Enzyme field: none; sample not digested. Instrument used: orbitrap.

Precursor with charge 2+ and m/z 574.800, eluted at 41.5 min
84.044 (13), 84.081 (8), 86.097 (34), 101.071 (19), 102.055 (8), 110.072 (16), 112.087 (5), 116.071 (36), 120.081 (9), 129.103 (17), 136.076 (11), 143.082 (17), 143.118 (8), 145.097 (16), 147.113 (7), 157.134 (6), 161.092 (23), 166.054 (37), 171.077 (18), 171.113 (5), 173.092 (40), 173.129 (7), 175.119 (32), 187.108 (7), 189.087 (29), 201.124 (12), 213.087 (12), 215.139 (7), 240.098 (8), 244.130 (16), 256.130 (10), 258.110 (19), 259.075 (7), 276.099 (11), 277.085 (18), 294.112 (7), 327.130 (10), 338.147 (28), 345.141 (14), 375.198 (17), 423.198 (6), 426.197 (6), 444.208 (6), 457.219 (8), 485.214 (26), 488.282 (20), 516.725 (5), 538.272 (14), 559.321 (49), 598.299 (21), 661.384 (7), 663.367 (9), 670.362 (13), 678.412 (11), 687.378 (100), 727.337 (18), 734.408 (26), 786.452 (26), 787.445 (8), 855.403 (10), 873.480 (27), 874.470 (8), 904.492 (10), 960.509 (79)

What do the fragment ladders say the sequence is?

A precursor at m/z 574.800 with charge 2+ means a neutral mass of 1147.585 Da.

y series | from C-terminus | start H2O + H+ (19.018):
y1 175.119: +156.101 = R
y3 375.198: +200.079 = possibly A + E, or C + P
y4 488.282: +113.084 = L/I
y5 559.321: +71.039 = A
y6 687.378: +128.057 = Q
y7 786.452: +99.074 = V
y8 873.480: +87.028 = S
y9 960.509: +87.029 = S
From the end of the y ladder to the whole peptide (MH+): 188.08 = possibly S + T

These steps get as far as [188.08]SSVQAL[200.079]R, leaving the gaps open. L stands for leucine or isoleucine, which have the same mass.

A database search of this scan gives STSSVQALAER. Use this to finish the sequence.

188.08 Da is ST, whose residues add up to 188.080.
200.079 Da is AE, whose residues add up to 200.080.
Total: 1147.583 Da calculated, 1147.585 Da from the precursor.

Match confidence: firm, 99%
Peak assignments: 687.378: y6 | 960.509: y9 | 559.321: y5 | 86.097: imm(L/I) | 175.119: y1 | 189.087: b2 | 873.480: y8 | 786.452: y7 | 161.092: a2 | 488.282: y4 | 101.071: imm(Q) | 258.110: b3-H2O | 171.077: b2-H2O | 375.198: y3 | 345.141: b4-H2O | 670.362: y6-NH3 | 84.044: imm(E-H2O) | 102.055: imm(E) | 187.108: internal SV | 444.208: b5-H2O | 112.087: imm(R-NH3)